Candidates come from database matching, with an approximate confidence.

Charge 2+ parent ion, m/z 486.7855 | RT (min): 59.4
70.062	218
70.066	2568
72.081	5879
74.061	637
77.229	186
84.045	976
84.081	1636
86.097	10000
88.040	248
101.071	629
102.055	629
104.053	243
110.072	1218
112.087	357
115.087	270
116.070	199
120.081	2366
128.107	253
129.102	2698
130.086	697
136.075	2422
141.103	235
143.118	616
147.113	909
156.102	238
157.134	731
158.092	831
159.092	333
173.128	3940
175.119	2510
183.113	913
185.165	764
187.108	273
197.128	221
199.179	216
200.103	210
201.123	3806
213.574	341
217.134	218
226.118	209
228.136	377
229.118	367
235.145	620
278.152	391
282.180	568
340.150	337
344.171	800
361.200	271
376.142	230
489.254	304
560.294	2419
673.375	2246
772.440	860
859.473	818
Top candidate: LSVLAQWR (0.99)
Theoretical neutral mass: 971.5553 Da | Explained intensity: 62% | Cleavages seen: 7 of 7 | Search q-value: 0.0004 | Observed mass: 971.556 Da
Explained peaks:
70.062	218 (none)
70.066	2568 (none)
72.081	5879 (imm V)
74.061	637 (none)
77.229	186 (none)
84.045	976 (imm Q-NH3)
84.081	1636 (none)
86.097	10000 (imm L/I)
88.040	248 (none)
101.071	629 (imm Q)
102.055	629 (none)
104.053	243 (none)
110.072	1218 (none)
112.087	357 (imm R-NH3)
115.087	270 (none)
116.070	199 (none)
120.081	2366 (none)
128.107	253 (none)
129.102	2698 (none)
130.086	697 (none)
136.075	2422 (none)
141.103	235 (none)
143.118	616 (none)
147.113	909 (none)
156.102	238 (none)
157.134	731 (none)
158.092	831 (y1-NH3)
159.092	333 (imm W)
173.128	3940 (a2)
175.119	2510 (y1)
183.113	913 (b2-H2O)
185.165	764 (none)
187.108	273 (SV internal)
197.128	221 (none)
199.179	216 (none)
200.103	210 (AQ internal)
201.123	3806 (b2)
213.574	341 (none)
217.134	218 (none)
226.118	209 (none)
228.136	377 (none)
229.118	367 (none)
235.145	620 (none)
278.152	391 (none)
282.180	568 (b3-H2O)
340.150	337 (none)
344.171	800 (y2-NH3)
361.200	271 (y2)
376.142	230 (none)
489.254	304 (y3)
560.294	2419 (y4)
673.375	2246 (y5)
772.440	860 (y6)
859.473	818 (y7)

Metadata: The material is from Hyphomicrobium sp. MC8b. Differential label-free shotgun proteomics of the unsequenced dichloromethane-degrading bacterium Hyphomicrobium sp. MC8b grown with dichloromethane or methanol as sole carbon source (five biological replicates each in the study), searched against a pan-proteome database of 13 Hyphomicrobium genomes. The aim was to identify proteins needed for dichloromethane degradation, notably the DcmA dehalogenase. The sample: strain: MC8b; material: cells; medium: mineral minimal medium; time: exponential phase; genome: PRJEB40967. The proteins had been digested by trypsin. Note that the instrument was Q Exactive HF.